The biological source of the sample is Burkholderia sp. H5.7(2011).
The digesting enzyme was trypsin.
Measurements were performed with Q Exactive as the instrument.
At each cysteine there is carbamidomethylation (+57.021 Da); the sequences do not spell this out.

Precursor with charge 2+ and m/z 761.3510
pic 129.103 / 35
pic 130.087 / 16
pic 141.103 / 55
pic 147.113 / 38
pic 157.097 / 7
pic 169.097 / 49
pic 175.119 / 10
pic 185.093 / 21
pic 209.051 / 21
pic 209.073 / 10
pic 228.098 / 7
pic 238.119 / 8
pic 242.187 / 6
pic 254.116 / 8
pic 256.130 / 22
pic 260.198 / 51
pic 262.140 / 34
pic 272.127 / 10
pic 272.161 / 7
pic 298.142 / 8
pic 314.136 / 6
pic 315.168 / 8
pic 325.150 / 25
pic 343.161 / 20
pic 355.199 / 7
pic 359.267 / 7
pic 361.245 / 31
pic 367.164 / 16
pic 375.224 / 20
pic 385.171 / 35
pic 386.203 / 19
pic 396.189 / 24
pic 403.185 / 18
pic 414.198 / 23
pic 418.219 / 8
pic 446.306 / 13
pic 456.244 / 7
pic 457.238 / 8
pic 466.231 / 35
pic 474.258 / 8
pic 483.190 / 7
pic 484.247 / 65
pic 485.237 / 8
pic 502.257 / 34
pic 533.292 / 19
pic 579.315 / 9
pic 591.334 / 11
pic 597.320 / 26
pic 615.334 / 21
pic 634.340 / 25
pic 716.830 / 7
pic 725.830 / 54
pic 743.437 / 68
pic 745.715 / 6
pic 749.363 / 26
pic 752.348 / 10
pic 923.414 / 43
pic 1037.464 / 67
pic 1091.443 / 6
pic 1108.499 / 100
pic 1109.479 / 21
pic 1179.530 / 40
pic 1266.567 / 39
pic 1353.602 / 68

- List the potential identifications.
  APTNAASCDTSALDK [high]

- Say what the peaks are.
    129.103 y1-H2O
  130.087 y1-NH3
  141.103 a2
  147.113 y1
  169.097 b2
  262.140 y2
  272.161 int SAL
  367.164 b4-NH3
  375.224 y3
  533.292 y5
  634.340 y6
  716.830 y14-H2O(2+)
  725.830 y14(2+)
  749.363 y7
  752.348 precursor-H2O(2+)
  1353.602 y13

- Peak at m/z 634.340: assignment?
  At m/z 634.340: y6, corresponding to the last 6 residues (TSALDK), charge 1+.